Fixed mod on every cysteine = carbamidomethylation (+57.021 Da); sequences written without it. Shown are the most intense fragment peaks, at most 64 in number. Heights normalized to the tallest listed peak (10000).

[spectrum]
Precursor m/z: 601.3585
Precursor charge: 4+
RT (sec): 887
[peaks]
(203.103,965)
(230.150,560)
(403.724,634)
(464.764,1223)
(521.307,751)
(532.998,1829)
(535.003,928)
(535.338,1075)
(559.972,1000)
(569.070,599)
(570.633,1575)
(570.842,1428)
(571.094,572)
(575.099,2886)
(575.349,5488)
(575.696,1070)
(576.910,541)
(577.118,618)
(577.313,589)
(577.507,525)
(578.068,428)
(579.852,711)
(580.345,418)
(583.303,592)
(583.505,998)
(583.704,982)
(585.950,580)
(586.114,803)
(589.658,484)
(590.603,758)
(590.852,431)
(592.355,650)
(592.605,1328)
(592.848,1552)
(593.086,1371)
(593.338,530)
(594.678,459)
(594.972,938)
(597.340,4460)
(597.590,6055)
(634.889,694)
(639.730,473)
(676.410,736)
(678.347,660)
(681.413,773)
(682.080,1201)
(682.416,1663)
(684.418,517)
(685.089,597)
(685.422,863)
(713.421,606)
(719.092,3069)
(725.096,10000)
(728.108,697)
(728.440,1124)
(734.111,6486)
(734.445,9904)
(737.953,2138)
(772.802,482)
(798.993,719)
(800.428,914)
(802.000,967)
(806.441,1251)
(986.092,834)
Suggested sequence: TKEQANKKLVKTVKKEKAFPS, confident, 99%
Precursor mass error: -0.3 ppm
Observed mass: 2401.405 Da
Termini: one end was not made by the enzyme
Order taken from the database: T1-K2, Q4-K7, T12-K14, E16-A18, P20-S21
Annotated peaks:
203.103  y_2
678.347  y_6
806.441  y_7
403.724  y_7^2
681.413  y_12^2
737.953  y_13^2
802.000  y_14^2
535.003  y_14^3
682.080  y_18^3
725.096  y_19^3
230.150  b_2
800.428  b_7
464.764  b_8^2
521.307  b_9^2
570.842  b_10^2
634.889  b_11^2
798.993  b_14^2
532.998  b_14^3
575.696  b_15^3
685.089  b_18^3
734.111  b_19^3
676.410  b_12-H2O^2
535.338  y_14^3 M+1
682.416  y_18^3 M+1
685.422  b_18^3 M+1
734.445  b_19^3 M+1

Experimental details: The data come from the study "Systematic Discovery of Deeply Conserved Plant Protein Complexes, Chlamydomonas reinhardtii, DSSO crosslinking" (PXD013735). Sample: Chlamydomonas reinhardtii. Co-fractionation and crosslinking mass spectrometry to discover conserved protein complexes in Chlamydomonas reinhardtii. A native cell extract was separated by size exclusion chromatography. Each fraction was crosslinked with DSSO and digested with trypsin or chymotrypsin, and each digest was run twice. The digesting enzyme was chymotrypsin. Fragmentation was carried out by CID, with Orbitrap Fusion Lumos as the instrument.